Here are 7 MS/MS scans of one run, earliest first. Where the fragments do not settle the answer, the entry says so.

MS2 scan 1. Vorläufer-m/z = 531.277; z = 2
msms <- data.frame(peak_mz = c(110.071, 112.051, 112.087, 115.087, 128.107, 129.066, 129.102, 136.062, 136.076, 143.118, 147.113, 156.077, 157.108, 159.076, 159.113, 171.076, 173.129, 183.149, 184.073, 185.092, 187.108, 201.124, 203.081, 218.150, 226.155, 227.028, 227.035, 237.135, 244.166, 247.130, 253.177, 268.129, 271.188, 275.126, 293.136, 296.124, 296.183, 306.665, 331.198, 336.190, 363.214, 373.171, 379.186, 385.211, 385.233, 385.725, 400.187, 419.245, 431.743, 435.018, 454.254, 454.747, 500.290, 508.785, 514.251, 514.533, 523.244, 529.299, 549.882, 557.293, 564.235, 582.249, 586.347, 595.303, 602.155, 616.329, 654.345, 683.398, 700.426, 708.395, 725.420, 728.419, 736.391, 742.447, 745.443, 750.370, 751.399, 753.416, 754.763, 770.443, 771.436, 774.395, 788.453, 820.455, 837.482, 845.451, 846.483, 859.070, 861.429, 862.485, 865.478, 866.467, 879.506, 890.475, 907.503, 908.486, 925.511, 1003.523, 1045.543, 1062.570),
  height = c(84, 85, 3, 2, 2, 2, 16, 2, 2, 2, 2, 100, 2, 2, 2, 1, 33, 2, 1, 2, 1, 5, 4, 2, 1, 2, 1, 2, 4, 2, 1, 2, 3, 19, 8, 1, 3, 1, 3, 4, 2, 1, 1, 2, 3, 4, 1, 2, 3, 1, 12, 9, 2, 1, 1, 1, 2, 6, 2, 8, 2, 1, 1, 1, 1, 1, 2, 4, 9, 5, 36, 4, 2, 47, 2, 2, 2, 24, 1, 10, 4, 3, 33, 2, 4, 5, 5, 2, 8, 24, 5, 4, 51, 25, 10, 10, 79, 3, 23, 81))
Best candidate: TVSSASPTSPK - 80%
Assignments: 129.102 y1-H2O; 147.113 y1; 173.129 a2; 201.124 b2; 226.155 y2-H2O; 244.166 y2; 331.198 y3; 379.186 y8-NH3²⁺; 529.299 y5; 616.329 y6; 774.395 y8; 861.429 y9

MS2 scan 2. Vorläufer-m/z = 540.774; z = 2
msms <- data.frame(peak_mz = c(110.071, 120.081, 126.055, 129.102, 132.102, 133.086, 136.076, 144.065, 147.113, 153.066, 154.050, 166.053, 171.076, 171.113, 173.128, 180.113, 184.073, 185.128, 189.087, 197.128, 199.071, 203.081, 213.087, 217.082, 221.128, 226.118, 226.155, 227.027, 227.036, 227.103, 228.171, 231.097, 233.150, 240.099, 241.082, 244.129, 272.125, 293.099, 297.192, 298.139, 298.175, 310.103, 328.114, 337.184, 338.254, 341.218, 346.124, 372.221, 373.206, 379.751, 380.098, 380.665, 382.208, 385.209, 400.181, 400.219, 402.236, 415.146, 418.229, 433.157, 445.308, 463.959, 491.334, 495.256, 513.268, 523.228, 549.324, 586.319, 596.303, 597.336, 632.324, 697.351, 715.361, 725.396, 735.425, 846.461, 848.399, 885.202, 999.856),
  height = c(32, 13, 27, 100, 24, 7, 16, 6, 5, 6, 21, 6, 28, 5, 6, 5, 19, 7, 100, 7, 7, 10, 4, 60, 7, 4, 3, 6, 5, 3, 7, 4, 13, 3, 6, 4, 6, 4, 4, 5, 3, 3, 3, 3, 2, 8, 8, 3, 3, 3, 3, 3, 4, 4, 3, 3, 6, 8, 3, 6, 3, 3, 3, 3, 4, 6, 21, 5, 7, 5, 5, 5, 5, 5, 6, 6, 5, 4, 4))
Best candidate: SEESVKSTTL - 95%
Assignments: 132.102 y1; 189.087 a2; 199.071 b2-H2O; 217.082 b2; 233.150 y2; 328.114 b3-H2O; 346.124 b3; 402.236 SVKS internal; 415.146 b4-H2O; 418.229 KSTT internal; 433.157 b4; 549.324 y5; 735.425 y7; 846.461 y8-H2O; 848.399 b8

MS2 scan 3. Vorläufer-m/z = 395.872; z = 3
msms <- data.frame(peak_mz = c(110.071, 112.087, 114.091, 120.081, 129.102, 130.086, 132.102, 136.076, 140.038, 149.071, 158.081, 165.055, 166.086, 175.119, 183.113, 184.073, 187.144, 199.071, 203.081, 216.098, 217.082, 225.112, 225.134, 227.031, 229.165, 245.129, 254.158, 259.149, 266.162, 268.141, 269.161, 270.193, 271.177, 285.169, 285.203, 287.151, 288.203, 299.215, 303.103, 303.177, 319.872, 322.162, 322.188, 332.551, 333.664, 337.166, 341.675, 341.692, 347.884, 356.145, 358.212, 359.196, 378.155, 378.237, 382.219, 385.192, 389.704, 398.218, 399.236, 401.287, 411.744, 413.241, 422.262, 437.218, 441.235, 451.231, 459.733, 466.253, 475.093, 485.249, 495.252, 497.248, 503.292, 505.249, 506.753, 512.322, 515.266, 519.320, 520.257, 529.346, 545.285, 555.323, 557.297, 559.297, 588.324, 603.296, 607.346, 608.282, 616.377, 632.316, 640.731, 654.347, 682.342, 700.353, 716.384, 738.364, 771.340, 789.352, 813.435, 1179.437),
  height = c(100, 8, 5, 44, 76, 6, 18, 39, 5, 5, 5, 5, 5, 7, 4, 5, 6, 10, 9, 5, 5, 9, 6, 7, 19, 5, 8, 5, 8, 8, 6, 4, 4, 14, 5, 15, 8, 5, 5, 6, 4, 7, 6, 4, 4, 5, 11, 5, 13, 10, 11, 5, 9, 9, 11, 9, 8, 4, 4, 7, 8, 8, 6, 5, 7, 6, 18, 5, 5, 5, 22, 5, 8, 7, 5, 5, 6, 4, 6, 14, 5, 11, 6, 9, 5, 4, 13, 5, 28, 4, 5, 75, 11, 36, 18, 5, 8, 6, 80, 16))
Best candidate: KEDPQRYHL - 95%
Assignments: 110.071 imm(H); 112.087 imm(R-NH3); 114.091 y1-H2O; 132.102 y1; 136.076 imm(Y); 269.161 y2; 356.145 b3-NH3; 382.219 PQR internal; 497.248 DPQR internal; 520.257 y8-H2O²⁺; 545.285 PQRY internal; 588.324 y4; 682.342 PQRYH internal; 716.384 y5; 813.435 y6
Likely co-fragmented peptide: FRHKSQLRL, 3+, precursor 395.57. Ions: 288.203 y2; 401.287 y3; 441.235 b3; 529.346 y4; 616.377 y5

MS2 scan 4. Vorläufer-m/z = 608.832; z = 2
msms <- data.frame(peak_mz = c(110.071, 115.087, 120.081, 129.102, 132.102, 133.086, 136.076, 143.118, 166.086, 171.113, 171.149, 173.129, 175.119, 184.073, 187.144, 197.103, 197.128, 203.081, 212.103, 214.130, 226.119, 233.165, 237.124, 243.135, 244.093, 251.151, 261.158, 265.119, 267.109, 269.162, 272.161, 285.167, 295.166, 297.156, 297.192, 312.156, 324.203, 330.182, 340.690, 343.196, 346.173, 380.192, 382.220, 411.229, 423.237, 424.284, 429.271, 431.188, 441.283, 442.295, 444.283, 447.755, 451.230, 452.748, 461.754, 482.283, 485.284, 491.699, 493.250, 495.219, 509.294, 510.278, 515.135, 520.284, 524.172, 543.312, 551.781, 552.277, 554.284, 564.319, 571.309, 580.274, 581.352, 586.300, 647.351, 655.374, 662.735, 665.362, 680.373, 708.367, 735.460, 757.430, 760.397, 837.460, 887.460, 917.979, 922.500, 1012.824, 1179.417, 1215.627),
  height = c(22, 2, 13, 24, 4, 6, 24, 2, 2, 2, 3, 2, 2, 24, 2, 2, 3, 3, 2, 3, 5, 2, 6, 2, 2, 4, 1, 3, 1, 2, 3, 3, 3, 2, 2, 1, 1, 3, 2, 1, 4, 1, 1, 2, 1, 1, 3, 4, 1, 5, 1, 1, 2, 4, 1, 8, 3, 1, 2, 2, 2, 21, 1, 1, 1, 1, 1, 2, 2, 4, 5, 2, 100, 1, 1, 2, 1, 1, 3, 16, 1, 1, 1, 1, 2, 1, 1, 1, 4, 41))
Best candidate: KEAELHLTYL - 75%
Assignments: 110.071 imm(H); 132.102 y1; 136.076 imm(Y); 295.166 y2; 312.156 b3-NH3; 346.173 b6-NH3²⁺; 411.229 b7²⁺; 452.748 b8-H2O²⁺; 461.754 b8²⁺; 509.294 y4; 543.312 a5; 554.284 b5-NH3; 571.309 b5; 680.373 a6; 708.367 b6; 922.500 b8

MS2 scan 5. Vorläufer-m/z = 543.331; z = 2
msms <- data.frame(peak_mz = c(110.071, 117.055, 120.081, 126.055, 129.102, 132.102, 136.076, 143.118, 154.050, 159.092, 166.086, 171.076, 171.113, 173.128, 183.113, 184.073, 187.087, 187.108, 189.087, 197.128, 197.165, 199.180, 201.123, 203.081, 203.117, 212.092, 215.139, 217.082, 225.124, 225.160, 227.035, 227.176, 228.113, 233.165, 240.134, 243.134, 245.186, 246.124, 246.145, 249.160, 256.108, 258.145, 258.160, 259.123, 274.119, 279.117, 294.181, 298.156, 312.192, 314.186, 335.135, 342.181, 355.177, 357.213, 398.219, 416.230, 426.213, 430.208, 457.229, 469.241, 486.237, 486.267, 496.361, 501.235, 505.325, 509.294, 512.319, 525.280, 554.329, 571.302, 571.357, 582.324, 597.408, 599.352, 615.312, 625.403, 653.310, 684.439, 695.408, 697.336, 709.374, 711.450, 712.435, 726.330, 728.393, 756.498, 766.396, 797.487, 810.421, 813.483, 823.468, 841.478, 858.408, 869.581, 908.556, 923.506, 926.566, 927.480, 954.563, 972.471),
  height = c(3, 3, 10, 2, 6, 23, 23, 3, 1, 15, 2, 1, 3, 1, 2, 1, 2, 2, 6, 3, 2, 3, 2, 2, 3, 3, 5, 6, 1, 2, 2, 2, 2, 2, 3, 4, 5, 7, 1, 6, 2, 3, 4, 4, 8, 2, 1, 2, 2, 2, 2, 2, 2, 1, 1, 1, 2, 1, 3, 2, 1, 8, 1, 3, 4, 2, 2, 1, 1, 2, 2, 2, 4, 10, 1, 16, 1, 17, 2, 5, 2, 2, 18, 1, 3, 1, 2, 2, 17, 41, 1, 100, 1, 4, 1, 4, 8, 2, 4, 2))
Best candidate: SEIRLLEIL - 98%
Assignments: 132.102 y1; 189.087 a2; 217.082 b2; 227.176 y2-H2O; 245.186 y2; 469.241 b4-NH3; 486.267 b4; 496.361 IRLL internal; 512.319 EIRL internal; 571.357 a5; 582.324 b5-NH3; 599.352 b5; 684.439 a6; 695.408 b6-NH3; 712.435 b6; 756.498 y6; 813.483 a7; 823.468 b7-H2O; 841.478 b7; 869.581 y7; 926.566 a8; 954.563 b8

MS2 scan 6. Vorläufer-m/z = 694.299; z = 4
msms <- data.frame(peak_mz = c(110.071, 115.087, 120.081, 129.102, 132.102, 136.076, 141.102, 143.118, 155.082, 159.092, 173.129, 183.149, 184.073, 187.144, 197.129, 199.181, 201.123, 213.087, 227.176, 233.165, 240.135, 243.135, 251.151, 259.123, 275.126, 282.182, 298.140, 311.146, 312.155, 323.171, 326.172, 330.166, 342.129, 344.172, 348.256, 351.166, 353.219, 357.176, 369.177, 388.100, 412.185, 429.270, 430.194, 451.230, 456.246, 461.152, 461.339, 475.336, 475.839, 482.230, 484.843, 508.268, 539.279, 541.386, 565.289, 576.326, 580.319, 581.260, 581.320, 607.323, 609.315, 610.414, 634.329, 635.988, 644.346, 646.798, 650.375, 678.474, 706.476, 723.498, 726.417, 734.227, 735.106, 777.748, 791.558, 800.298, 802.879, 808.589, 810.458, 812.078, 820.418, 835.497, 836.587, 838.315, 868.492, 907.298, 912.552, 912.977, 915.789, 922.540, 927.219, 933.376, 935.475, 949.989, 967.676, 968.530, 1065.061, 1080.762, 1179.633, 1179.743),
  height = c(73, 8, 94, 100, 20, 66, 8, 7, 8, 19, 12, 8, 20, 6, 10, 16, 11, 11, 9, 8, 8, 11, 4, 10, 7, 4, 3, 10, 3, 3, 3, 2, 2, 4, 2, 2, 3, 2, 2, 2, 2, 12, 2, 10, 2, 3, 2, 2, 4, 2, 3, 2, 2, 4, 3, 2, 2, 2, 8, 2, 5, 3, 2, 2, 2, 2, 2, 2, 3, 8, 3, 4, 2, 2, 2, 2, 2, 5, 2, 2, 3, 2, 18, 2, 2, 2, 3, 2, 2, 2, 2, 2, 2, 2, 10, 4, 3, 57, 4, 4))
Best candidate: unknown

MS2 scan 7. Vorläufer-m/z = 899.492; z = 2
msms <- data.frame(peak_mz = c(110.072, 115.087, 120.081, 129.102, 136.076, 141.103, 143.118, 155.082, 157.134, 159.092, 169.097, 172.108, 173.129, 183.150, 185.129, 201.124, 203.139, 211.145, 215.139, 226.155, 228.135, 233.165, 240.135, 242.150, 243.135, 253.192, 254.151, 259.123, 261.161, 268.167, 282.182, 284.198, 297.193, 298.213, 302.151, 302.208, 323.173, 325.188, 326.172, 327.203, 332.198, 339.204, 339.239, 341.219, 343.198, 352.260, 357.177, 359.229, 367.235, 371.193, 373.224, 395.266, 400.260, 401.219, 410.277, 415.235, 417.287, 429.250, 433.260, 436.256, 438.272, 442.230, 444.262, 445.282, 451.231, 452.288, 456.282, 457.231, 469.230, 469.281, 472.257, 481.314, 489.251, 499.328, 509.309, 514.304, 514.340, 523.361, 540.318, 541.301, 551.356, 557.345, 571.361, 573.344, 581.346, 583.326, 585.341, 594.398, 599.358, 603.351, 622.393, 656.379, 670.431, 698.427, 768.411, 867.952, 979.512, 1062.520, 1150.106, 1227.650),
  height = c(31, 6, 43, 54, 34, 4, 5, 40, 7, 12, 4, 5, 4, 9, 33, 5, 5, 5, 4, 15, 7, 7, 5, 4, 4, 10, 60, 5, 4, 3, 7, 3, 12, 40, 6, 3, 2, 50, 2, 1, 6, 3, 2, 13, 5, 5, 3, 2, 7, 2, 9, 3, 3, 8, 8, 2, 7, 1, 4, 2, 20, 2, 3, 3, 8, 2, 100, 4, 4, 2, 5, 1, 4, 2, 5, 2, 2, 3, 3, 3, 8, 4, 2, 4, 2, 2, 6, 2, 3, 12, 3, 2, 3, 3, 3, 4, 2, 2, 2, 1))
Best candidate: not identified

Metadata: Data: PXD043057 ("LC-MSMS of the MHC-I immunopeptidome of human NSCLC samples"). This sample is of Homo sapiens origin. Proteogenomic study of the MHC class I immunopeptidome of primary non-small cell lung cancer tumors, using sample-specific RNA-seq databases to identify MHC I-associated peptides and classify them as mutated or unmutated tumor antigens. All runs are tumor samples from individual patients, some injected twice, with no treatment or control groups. Experimental condition: material: lung tumor tissue; clinical group: non-small cell lung carcinoma; extract: MHC class I immunoprecipitation (W6/32), eluted peptides. Was there a digestion step? No, the peptides were measured without protease treatment. Recorded on orbitrap.